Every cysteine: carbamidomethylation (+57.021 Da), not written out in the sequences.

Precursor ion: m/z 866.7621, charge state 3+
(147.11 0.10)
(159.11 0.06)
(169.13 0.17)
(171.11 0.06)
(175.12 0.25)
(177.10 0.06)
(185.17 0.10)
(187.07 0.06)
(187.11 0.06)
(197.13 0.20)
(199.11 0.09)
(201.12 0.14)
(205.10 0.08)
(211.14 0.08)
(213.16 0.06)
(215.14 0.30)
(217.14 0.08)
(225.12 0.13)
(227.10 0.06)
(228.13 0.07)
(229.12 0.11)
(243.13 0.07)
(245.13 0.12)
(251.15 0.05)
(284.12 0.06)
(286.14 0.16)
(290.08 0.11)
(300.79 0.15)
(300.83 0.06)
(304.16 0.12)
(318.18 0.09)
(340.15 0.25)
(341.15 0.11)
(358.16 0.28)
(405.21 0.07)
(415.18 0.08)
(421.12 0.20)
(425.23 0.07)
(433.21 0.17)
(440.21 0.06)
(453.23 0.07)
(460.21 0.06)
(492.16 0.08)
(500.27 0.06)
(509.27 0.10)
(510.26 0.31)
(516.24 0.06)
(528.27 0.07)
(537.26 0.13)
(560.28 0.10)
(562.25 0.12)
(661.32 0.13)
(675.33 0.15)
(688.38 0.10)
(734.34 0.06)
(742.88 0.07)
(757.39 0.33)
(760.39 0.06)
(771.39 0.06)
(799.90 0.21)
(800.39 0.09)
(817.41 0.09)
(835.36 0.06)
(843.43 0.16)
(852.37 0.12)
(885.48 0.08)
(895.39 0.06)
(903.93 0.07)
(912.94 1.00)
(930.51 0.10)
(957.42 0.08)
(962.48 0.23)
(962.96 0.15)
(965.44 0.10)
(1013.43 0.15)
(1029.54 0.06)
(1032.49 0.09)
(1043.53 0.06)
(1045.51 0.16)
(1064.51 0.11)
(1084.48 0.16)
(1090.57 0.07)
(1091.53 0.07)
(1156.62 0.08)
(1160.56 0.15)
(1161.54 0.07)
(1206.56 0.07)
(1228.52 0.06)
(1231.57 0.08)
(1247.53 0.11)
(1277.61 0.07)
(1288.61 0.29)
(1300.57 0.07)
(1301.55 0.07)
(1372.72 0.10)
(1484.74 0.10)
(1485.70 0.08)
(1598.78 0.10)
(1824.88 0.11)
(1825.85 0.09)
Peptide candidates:
* EIDLGFVPEGGPVGADDIEKQQER (prob. 0.99)
Precursor mass error: +1.4 ppm
Explained intensity: 59%
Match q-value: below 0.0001
Source protein: MIA SH3 domain ER export factor 3 (Mia3, A0ABK0LMS4)
Taxon: Rattus norvegicus
Measured neutral mass: 2597.264 Da
Residues the ladder does not order: E1-I2, P8-E9, P12-V13
Fragment assignments:
175.12,y1
304.16,y2
560.28,y4
688.38,y5
817.41,y6
930.51,y7
1045.51,y8
1160.56,y9
1231.57,y10
1288.61,y11
1484.74,y13
742.88,y13^2
771.39,y14^2
1598.78,y15
799.90,y15^2
1824.88,y17
912.94,y17^2
962.48,y18^2
1064.51,y20^2
243.13,b2
358.16,b3
528.27,b5
675.33,b6
800.39,y6-17
903.93,y17-18^2
225.12,b2-18
340.15,b3-18
453.23,b4-18
510.26,b5-18
215.14,a2
169.13,int(VP-28)
171.11,int(LG)
177.10,int(GF-28)
187.07,int(EG)
197.13,int(VP)
199.11,int(PE-28)
201.12,int(ID-28)
205.10,int(GF)
227.10,int(PE)
228.13,int(VGA)
229.12,int(ID)
284.12,int(PEG)
286.14,int(DLG)
318.18,int(LGF)
341.15,int(PEGG)
415.18,int(ADDI)
433.21,int(DLGF)
440.21,int(PVGAD)

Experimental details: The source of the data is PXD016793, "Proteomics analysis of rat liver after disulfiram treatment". Taxonomy: Rattus norvegicus. Sample conditions: strain: Sprague-Dawley; material: liver; treatment: none (standard diet alone); dose: 0 mg/kg body weight; medium: standard diet; time: 12 weeks. The protein sample was treated with trypsin for digestion. Fragmentation: HCD; instrument: Q Exactive.